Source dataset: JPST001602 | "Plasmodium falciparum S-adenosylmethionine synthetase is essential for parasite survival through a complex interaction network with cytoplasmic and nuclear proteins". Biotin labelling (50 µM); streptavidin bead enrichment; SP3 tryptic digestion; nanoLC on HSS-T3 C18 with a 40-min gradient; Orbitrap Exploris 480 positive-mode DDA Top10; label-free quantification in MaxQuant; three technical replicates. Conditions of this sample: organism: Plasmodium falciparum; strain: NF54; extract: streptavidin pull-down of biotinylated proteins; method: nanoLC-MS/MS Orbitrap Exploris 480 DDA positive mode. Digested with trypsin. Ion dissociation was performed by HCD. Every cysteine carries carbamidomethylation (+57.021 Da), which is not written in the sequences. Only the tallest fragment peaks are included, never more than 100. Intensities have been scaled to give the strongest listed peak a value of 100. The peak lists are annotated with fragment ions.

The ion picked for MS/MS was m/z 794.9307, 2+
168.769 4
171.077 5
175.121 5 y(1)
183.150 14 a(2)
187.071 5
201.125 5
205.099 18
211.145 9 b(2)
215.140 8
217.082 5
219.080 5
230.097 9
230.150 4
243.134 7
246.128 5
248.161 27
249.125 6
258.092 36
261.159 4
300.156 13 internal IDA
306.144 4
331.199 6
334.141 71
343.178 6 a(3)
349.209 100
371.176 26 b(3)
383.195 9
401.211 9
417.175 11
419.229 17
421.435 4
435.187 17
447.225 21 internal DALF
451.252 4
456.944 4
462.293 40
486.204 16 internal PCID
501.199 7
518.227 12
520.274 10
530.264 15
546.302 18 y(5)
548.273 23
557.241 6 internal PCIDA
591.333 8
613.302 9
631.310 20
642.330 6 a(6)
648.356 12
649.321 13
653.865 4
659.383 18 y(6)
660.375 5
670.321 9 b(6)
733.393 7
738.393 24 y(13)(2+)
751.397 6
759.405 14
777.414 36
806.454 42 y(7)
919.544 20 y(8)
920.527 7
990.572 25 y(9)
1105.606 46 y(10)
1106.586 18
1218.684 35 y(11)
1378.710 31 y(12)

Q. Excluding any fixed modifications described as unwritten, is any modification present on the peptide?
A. Modifications to report: none.

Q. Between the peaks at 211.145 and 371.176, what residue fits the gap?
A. The observed gap, 160.031, agrees with the residue mass of cysteine (C) with carbamidomethylation, 160.031.

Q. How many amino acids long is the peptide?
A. The peptide is 14 residues long.

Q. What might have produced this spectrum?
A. IPCIDALFISNVAR
Estimated probability: 0.99

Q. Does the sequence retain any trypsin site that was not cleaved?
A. It has none.

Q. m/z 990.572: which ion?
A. Assignment for m/z 990.572: y(9), i.e. the last 9 residues (ALFISNVAR), charge 1+.